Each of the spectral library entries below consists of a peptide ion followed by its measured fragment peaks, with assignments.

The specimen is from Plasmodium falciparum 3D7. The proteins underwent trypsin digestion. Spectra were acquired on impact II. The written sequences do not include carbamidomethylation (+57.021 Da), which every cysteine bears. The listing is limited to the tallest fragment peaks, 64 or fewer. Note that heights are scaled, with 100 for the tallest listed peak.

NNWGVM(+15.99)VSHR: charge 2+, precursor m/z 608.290
159.091	77	W immonium
184.090	44	?
201.097	32	a2
210.026	19	?
216.944	14	?
229.093	100	b2
229.113	19	?
230.080	41	?
244.948	11	?
245.080	30	?
258.176	15	?
273.132	24	?
282.180	30	?
283.121	13	?
295.064	14	?
301.126	20	?
310.184	40	?
313.185	46	?
326.113	14	?
345.016	14	?
385.171	13	?
394.975	23	?
397.104	11	?
398.144	20	b3-NH3
399.207	28	y3
400.178	25	?
411.035	13	?
415.179	25	b3
426.812	11	?
428.919	16	?
431.873	23	?
455.145	16	?
455.178	13	?
475.674	31	?
498.278	34	y4
507.116	16	?
510.288	28	?
517.270	11	?
520.876	12	?
526.264	14	?
554.295	20	?
556.266	15	?
574.003	11	?
581.317	39	y5-CH4SO
610.391	20	?
611.291	18	?
637.281	19	?
645.325	20	y5
647.317	13	?
680.391	15	?
737.398	41	?
737.451	16	?
739.415	11	?
744.380	14	y6
801.410	25	y7
811.387	11	?
Estimated probability: 99%